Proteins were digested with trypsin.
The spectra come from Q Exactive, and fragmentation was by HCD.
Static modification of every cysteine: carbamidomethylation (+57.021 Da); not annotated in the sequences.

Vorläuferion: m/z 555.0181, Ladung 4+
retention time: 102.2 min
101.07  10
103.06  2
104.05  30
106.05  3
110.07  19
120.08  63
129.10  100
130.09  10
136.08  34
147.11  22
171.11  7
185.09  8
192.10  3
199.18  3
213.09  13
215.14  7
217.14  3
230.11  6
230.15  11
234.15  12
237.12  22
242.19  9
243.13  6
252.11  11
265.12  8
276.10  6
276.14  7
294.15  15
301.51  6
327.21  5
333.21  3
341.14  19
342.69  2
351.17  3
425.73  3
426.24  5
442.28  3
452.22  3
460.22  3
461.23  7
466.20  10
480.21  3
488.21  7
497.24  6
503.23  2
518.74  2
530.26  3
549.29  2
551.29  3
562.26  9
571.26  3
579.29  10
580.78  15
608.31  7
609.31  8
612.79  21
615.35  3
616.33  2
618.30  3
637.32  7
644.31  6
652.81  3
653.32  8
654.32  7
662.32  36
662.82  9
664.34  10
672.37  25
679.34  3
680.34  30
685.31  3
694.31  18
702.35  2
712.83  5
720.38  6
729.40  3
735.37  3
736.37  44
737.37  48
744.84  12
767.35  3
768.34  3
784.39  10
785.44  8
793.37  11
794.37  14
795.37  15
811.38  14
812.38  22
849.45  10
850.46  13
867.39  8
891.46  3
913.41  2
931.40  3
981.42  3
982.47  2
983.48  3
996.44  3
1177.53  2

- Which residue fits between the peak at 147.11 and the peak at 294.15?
  Gap 147.04: methionine (M) with oxidation, residue mass 147.04.

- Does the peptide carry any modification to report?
  Yes. To be listed: oxidation on M17.

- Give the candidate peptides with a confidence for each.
  1. IKPDQFTYTSDHFETIM[Oxidation]K, secure

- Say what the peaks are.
  147.11 y1
294.15 y2
637.32 y5
784.39 y6
461.23 y7++
518.74 y8++
562.26 y9++
612.79 y10++
694.31 y11++
744.84 y12++
242.19 b2
729.40 b6
129.10 y1-H2O
130.09 y1-NH3
230.15 y2-CH4SO
276.14 y2-H2O
452.22 y7-H2O++
530.26 y9-CH4SO++
580.78 y10-CH4SO++
685.31 y11-H2O++
931.40 y15-NH3++
488.21 int PDQF
101.07 imm. Q
104.05 imm. M
110.07 imm. H
120.08 imm. F
136.08 imm. Y

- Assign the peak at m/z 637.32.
  The ion at m/z 637.32 is y5, corresponding to the last 5 residues (ETIMK), charge 1+.

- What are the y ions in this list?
  y1, y2, y5, y6, y7, y8, y9, y10, y11 and y12.

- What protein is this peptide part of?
  Bifunctional glutamate/proline--tRNA ligase (EPRS1, P07814, Homo sapiens), residues 261 to 278; the same sequence is also encoded elsewhere (other genes: 16).

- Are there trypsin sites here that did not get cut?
  None were missed.